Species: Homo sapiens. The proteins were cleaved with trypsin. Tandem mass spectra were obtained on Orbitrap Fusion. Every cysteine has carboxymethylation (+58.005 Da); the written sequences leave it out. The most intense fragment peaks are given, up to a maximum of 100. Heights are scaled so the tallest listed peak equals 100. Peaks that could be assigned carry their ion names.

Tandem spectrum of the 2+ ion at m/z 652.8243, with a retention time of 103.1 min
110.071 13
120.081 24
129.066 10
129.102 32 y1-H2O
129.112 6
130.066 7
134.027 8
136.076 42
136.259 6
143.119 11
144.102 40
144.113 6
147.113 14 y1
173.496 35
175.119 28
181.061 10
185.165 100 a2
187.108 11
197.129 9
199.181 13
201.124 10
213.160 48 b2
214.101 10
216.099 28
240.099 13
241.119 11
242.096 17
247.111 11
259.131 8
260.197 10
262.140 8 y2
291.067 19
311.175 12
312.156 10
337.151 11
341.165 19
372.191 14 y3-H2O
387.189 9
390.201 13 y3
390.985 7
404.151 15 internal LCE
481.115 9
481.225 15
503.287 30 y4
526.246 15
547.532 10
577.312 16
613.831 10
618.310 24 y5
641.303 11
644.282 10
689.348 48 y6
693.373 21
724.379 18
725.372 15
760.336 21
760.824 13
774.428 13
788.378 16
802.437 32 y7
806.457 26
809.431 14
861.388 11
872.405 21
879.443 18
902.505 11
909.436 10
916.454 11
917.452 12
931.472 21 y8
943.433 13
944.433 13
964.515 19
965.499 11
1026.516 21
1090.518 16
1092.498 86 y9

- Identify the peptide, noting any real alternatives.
  VLCELADLQDK (confidence 0.99)